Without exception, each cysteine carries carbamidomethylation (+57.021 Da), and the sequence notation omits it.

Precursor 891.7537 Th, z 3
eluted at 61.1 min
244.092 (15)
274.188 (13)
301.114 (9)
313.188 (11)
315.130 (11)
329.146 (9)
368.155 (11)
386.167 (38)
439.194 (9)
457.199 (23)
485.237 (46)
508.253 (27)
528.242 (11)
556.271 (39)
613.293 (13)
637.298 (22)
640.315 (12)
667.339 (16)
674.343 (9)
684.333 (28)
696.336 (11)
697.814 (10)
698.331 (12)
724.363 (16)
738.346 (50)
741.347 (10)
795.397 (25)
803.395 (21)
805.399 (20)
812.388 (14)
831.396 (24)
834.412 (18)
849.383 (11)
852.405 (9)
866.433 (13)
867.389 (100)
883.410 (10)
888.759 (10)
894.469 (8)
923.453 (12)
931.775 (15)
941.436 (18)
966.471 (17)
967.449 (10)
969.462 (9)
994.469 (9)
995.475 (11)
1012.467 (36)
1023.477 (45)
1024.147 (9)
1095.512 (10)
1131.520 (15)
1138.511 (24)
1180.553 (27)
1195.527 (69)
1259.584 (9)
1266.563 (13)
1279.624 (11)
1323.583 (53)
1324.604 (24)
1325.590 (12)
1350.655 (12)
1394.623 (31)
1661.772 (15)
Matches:
1) GDAAAVAGAGAEAPAVAGAGDGVETESM[Oxidation]VR [very strong]
Mods: oxidation on M28
Formula: C108H177N33O44S
Calculated mass: 2672.2348 Da
Mass error: +1.7 ppm
Backbone bonds with an ion: 23 of 29
Source protein: Zinc finger protein Rlf (RLF, Q13129)
Organism: Homo sapiens
Neutral mass: 2672.239 Da
Order taken from the database: G1-A3, P14-A15, G22-V23, S27-M28, V29-R30
Peak labels:
244.092 (15) b3
274.188 (13) y2
301.114 (9) internal-GAGD
313.188 (11) internal-AAAV
315.130 (11) b4
329.146 (9) internal-DAAA
368.155 (11) b5-H2O
386.167 (38) b5
439.194 (9) unknown
457.199 (23) unknown
485.237 (46) b6
508.253 (27) y4
528.242 (11) unknown
556.271 (39) b7
613.293 (13) b8
637.298 (22) y5
640.315 (12) unknown
667.339 (16) unknown
674.343 (9) y6-CH4SO
684.333 (28) b9
696.336 (11) unknown
697.814 (10) y14²⁺
698.331 (12) unknown
724.363 (16) unknown
738.346 (50) y6
741.347 (10) b10
795.397 (25) unknown
803.395 (21) unknown
805.399 (20) unknown
812.388 (14) b11
831.396 (24) y17²⁺
834.412 (18) unknown
849.383 (11) y7-H2O
852.405 (9) unknown
866.433 (13) unknown
867.389 (100) y7
883.410 (10) unknown
888.759 (10) unknown
894.469 (8) unknown
923.453 (12) unknown
931.775 (15) unknown
941.436 (18) b12
966.471 (17) unknown
967.449 (10) unknown
969.462 (9) unknown
994.469 (9) b13-H2O
995.475 (11) y21²⁺
1012.467 (36) b13
1023.477 (45) y9
1024.147 (9) unknown
1095.512 (10) unknown
1131.520 (15) y11-CH4SO
1138.511 (24) y10
1180.553 (27) b15
1195.527 (69) y11
1259.584 (9) y13-CH4SO
1266.563 (13) y12
1279.624 (11) b16
1323.583 (53) y13
1324.604 (24) unknown
1325.590 (12) unknown
1350.655 (12) b17
1394.623 (31) y14
1661.772 (15) y17

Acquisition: Organism(s): Homo sapiens. Conditions of this sample: strain: U2OS; treatment: hydroxyurea; time: 24 h; extract: His10-SUMO-2 conjugate purification (denaturing). Digested with trypsin. Fragmentation mode: HCD.